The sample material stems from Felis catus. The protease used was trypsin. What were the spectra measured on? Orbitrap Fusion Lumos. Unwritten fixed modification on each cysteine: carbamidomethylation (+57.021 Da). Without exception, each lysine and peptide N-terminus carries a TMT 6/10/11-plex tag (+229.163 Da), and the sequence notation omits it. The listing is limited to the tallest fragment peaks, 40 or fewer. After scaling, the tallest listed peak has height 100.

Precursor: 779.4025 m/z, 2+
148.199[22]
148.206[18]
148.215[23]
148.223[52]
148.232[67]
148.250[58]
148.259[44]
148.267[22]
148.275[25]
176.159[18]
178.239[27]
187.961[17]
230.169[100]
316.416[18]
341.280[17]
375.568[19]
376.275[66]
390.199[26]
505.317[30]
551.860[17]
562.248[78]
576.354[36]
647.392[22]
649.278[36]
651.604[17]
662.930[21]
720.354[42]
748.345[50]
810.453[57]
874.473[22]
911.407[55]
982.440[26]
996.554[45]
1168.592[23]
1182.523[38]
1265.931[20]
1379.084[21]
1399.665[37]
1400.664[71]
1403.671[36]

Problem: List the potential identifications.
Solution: CGDSVYAAEK
Confidence: 0.99

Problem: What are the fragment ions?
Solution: y1 376.28 | y2 505.32 | y3 576.35 | y4 647.39 | y5 810.45 | y7 996.55 | y9 1168.59 | b1 390.20 | b3 562.25 | b4 649.28 | b5 748.35 | b6 911.41 | b7 982.44 | b9 1182.52 | a5 720.35 | whole tag 230.17

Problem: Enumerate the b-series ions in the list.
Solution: b1, b3, b4, b5, b6, b7 and b9.

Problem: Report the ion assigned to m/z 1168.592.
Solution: The ion y9 gives the peak at m/z 1168.592; it corresponds to the last 9 residues (GDSVYAAEK), charge 1+.

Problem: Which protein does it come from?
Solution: Cysteine and glycine-rich protein 2 (CSRP2, A0ABI7WVF4), residues 134 to 143.